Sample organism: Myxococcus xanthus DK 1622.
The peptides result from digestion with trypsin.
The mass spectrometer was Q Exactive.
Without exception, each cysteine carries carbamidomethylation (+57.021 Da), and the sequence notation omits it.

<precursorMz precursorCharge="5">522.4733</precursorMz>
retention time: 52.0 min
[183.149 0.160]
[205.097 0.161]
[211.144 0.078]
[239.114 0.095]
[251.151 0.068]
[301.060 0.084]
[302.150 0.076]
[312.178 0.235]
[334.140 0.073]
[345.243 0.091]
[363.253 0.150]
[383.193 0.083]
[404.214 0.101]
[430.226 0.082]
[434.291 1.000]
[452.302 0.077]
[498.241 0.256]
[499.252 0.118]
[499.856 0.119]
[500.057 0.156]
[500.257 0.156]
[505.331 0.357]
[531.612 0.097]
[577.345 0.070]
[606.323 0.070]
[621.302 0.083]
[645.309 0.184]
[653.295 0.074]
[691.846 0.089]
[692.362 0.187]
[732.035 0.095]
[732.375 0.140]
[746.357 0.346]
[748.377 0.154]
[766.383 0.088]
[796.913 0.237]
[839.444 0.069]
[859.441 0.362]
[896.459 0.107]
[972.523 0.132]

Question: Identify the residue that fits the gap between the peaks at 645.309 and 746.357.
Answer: Between the peaks lies a gap of 101.048, matching threonine (T), for which the residue mass is 101.048.

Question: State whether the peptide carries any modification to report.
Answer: No, nothing to report.

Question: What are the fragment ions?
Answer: {"a2": 183.149, "int. GF": 205.097, "b2": 211.144, "int. TH": 239.114, "int. IH": 251.151, "int. PGF": 302.150, "y2": 312.178, "int. FGE": 334.140, "int. PLGD": 383.193, "y10+++": 404.214, "y7++": 430.226, "y4": 498.241, "y13+++": 499.252, "y22^5": 499.856, "y22^5 M+1": 500.057, "y22^5 M+2": 500.257, "y14+++": 531.612, "int. PLGDTH": 621.302, "y5": 645.309, "int. PGFSTY": 653.295, "y12++": 691.846, "y19+++": 732.035, "y19+++ M+1": 732.375, "y6": 746.357, "y13++": 748.377, "b7": 766.383, "y14++": 796.913, "y7": 859.441, "y8": 972.523}

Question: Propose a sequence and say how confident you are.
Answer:
- IPGFSTYIHPLGDTHLLTFGEHR, confident, 99%